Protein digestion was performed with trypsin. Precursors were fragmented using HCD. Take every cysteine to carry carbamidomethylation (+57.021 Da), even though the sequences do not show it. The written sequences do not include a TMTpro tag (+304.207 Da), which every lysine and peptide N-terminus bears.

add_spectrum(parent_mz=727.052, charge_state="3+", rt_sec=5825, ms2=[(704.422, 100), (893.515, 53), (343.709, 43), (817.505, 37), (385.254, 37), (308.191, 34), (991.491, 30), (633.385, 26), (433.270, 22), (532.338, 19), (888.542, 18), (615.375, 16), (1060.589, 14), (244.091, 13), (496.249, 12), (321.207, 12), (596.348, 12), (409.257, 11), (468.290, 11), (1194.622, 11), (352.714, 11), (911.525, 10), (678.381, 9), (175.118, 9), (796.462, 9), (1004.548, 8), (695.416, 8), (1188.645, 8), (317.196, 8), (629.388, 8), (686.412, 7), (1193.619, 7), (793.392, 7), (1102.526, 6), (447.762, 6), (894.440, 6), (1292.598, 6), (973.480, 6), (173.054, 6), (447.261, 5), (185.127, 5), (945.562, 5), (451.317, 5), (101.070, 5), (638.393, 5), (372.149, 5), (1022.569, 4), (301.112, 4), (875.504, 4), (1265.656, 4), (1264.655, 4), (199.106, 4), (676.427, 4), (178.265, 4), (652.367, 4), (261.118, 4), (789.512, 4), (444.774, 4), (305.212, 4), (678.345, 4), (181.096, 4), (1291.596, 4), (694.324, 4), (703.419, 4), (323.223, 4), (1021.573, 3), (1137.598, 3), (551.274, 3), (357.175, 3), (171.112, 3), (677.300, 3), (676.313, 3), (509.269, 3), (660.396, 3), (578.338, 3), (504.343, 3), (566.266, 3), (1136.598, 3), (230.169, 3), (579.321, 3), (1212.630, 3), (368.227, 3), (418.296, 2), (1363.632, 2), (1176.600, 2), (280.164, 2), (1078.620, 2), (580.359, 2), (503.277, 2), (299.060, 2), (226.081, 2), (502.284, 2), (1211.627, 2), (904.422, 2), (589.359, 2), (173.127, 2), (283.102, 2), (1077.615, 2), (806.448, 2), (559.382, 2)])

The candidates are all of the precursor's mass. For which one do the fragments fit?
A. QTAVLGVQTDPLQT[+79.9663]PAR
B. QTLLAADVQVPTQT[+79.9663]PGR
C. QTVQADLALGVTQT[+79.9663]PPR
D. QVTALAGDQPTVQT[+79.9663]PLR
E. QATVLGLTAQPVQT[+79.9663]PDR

D, i.e. QVTALAGDQPTVQT[+79.9663]PLR. b and y ion matches: 4 for A, 2 for B, 4 for C, 18 for D and 4 for E.

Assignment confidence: 99%
Interpreted peaks: 101.07: Imm-Q, 171.11: int(PT-CO), 173.05: int(GD), 175.12: y(1), 181.10: int(PT-H2O), 185.13: int(AL), 199.11: int(PT), 244.09: int(DQ), 301.11: int(GDQ), 305.21: tag ion, 357.18: int(LAGD), 368.23: y(3)-NH3, 372.15: int(AGDQ), 385.25: y(3), 433.27: b(1), 447.26: y(8)-H3PO4 2+, 447.76: y(8)-H3PO4 2+ 13C, 468.29: y(4)-H3PO4, 496.25: y(8) 2+, 504.34: a(2), 532.34: b(2), 551.27: y(9)-H2O 2+, 566.27: y(4), 596.35: y(5)-H3PO4, 615.38: b(3)-H2O, 633.39: b(3), 676.31: y(5)-H2O, 676.43: a(4), 677.30: y(5)-NH3, 686.41: b(4)-H2O, 694.32: y(5), 695.42: y(6)-H3PO4, 704.42: b(4), 789.51: a(5), 793.39: y(6), 796.46: y(7)-H3PO4, 817.51: b(5), 888.54: b(6), 893.52: y(8)-H3PO4, 894.44: y(7), 945.56: b(7), 973.48: y(8)-H2O, 991.49: y(8), 1021.57: y(9)-H3PO4, 1022.57: y(9)-H3PO4 13C, 1060.59: b(8), 1102.53: y(9)-NH3, 1136.60: y(10)-H3PO4, 1137.60: y(10)-H3PO4 13C, 1188.65: b(9), 1193.62: y(11)-H3PO4, 1264.66: y(12)-H3PO4, 1265.66: y(12)-H3PO4 13C, 1291.60: y(11), 1292.60: y(11) 13C